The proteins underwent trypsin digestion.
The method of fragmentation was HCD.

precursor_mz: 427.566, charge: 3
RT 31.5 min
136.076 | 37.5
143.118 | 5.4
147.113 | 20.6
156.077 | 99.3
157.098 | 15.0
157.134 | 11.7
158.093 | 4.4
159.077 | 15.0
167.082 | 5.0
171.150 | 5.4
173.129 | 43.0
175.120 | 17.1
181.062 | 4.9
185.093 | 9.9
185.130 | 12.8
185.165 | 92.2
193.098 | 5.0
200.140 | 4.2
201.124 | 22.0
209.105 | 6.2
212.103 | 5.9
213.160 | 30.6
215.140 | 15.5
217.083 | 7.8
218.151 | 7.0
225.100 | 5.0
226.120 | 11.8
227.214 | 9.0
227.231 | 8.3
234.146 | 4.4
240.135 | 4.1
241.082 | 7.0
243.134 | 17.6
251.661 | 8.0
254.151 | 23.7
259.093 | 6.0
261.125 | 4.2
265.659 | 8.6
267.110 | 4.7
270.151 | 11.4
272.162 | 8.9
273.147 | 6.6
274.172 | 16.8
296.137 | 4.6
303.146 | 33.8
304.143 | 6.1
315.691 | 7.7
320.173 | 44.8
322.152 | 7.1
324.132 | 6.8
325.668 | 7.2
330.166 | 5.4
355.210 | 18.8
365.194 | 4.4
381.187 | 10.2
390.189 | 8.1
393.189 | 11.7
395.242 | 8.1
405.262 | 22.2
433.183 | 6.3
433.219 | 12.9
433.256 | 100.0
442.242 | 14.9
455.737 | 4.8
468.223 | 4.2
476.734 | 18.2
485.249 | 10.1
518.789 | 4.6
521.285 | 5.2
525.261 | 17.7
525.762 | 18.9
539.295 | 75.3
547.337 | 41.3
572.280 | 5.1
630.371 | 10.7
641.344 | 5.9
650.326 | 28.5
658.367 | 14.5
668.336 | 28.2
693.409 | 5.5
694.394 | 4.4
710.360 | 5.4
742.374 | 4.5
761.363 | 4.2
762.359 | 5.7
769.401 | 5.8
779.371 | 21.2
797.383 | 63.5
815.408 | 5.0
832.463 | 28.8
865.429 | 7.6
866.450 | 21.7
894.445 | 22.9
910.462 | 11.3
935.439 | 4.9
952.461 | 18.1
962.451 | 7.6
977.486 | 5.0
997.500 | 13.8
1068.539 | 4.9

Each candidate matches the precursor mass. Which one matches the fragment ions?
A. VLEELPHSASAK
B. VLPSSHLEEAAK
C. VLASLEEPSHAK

(C)
For the b and y ions, the match counts are 4 for A, 4 for B and 13 for C.

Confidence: almost certain
Ions assigned: 147.113 (y(1)), 218.151 (y(2)), 355.210 (y(3)), 442.242 (y(4)), 539.295 (y(5)), 270.151 (y(5)(2+)), 668.336 (y(6)), 797.383 (y(7)), 910.462 (y(8)), 455.737 (y(8)(2+)), 997.500 (y(9)), 1068.539 (y(10)), 213.160 (b(2)), 200.140 (y(2)-H2O), 201.124 (y(2)-NH3), 521.285 (y(5)-H2O), 650.326 (y(6)-H2O), 325.668 (y(6)-H2O(2+)), 779.371 (y(7)-H2O), 390.189 (y(7)-H2O(2+)), 525.762 (y(10)-H2O(2+)), 185.165 (a(2)), 254.151 (int. LAS-H2O), 272.162 (int. LAS), 296.137 (int. SHA), 304.143 (int. PSH-H2O), 322.152 (int. PSH), 330.166 (int. SLE), 393.189 (int. PSHA)